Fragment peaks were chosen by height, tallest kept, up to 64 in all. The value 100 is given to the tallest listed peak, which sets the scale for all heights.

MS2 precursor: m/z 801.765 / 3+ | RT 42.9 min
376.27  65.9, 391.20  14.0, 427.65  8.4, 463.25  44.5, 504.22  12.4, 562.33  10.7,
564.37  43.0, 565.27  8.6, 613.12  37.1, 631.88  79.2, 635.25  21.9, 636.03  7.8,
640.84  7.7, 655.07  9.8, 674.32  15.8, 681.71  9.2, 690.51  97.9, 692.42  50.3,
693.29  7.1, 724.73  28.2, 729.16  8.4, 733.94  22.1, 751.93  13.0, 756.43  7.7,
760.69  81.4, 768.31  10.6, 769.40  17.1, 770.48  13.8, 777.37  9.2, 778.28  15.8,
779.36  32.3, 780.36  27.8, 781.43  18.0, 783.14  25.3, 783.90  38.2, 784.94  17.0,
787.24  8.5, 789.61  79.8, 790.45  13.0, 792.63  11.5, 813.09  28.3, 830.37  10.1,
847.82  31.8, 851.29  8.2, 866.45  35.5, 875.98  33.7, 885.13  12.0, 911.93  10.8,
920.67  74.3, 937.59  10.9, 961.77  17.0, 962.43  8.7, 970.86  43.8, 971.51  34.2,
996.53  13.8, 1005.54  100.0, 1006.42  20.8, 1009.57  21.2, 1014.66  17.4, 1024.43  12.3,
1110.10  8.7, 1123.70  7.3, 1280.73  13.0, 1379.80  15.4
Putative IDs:
* (tmt)-TYAGGTASATK(ac)VSASSGATSK(tmt) 99%
Modifications: a TMT 6/10/11-plex tag on the N-terminus, acetylation on K11 and a TMT 6/10/11-plex tag on K21; Monoisotopic mass: 2402.2695 Da; Intensity explained: 52%; Bond coverage: 12 of 20; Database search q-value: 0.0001; Source protein: Isoform 5 of Calpastatin (CAST, P20810-5); Residues the ladder does not order: T1-A7, S8-A9, T10-K11
Labelled peaks:
  376.27 y1
  463.25 y2
  564.37 y3
  635.25 y4
  692.42 y5
  779.36 y6
  866.45 y7
  937.59 y8
  1024.43 y9
  1123.70 y10
  562.33 y10++
  777.37 y14++
  851.29 b7
  1009.57 b9
  1280.73 b11
  640.84 b11++
  1379.80 b12
  690.51 b12++
  769.40 b14++
  813.09 b15++
  885.13 b17++
  920.67 b18++
  970.86 b19++
  1014.66 b20++
  875.98 b17-H2O++
  1005.54 b20-H2O++
  962.43 b19-NH3++ or b19-H2O++
  693.29 y5 iso1

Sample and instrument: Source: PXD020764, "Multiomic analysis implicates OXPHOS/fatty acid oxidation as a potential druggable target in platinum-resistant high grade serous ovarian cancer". Biological source: Homo sapiens. Recorded for this sample: material: cells; health: high grade serous ovarian cancer; extract: acetyl-lysine peptide enrichment (acetylome); multiplexed conditions: cell line pairs (platinum-sensitive and resistant), carboplatin 8 h, 24 h or vehicle, plus bridge channel. Peptides were generated by digestion with trypsin. Acquisition details: instrument Orbitrap Fusion, fragmentation CID. Low-resolution MS/MS; allow 0.5 m/z on fragment masses.